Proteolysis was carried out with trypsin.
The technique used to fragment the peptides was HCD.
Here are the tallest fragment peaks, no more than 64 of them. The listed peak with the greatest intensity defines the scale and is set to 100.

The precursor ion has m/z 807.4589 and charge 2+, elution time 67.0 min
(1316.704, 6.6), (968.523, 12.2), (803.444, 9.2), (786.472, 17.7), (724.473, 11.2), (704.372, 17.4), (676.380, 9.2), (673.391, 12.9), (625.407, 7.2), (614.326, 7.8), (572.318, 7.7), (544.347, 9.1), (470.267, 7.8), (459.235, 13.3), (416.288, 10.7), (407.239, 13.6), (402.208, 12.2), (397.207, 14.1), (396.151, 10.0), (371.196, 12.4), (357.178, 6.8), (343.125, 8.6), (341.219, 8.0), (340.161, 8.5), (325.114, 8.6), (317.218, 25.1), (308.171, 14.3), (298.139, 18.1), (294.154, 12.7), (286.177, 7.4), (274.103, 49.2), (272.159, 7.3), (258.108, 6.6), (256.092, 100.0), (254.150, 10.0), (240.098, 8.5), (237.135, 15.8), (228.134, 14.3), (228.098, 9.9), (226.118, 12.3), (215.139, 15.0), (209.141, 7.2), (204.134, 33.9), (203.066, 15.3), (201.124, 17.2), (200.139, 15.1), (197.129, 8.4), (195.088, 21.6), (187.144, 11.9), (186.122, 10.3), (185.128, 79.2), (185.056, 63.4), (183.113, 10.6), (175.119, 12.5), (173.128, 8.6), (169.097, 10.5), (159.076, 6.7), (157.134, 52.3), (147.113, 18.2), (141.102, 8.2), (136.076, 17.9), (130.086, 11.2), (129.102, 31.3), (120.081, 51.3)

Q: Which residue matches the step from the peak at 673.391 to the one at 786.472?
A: Observed difference: 113.081. Matching residue: leucine or isoleucine (L/I). Residue mass: 113.084.

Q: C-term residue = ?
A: Residue: lysine (K).

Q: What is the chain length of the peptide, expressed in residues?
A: It contains 15 residues.

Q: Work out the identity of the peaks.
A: 147.113 is y(1)+ | 204.134 is y(2)+ | 317.218 is y(3)+ | 416.288 is y(4)+ | 544.347 is y(5)+ | 673.391 is y(6)+ | 786.472 is y(7)+ | 1316.704 is y(12)+ | 185.128 is b(2)+ | 129.102 is y(1)-H2O+ | 130.086 is y(1)-NH3+ | 186.122 is y(2)-H2O+ | 157.134 is a(2)+ | 286.177 is int(ALT) | 341.219 is int(QVL) | 357.178 is int(EQV)

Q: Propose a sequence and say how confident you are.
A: IALTDNSIIEQVLGK
Confidence: confident
Other candidates: none in contention